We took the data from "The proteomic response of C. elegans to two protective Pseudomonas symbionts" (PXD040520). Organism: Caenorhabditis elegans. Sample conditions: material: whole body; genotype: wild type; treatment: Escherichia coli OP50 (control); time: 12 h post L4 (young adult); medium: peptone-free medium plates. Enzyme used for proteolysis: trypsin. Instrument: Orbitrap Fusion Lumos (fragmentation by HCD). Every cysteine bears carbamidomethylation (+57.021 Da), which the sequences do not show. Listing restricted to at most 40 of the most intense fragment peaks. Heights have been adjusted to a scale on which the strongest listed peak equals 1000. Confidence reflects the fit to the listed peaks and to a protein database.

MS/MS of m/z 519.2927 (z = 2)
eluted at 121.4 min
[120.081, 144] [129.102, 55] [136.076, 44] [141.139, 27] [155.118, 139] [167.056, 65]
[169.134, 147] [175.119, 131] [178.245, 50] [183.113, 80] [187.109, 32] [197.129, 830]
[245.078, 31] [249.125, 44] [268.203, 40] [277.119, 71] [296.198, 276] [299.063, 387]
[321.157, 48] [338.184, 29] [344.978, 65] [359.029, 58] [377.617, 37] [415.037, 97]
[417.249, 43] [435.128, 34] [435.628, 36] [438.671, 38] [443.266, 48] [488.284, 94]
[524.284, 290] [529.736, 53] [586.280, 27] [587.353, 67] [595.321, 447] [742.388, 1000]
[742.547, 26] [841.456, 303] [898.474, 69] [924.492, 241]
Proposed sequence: (+26)-IGVFASVYR
How sure: 85%
Modified residues: an acetaldehyde adduct on the N-terminus
Error: +0.3 ppm
Share of listed intensity explained: 68%
Bonds covered: 7 of 8
Species: Caenorhabditis elegans
Observed mass: 1036.571 Da
Order not fixed by the main ion series: S6-V7
Annotated peaks: y6 (742.39), b2 (197.13), y5 (595.32), y7 (841.46), y4 (524.28), b3 (296.20), a2 (169.13), immonium F (120.08), y1 (175.12), y8 (898.47), y2-NH3 (321.16), b4 (443.27), immonium Y (136.08), a3 (268.20), internal SV (187.11), y2 (338.18)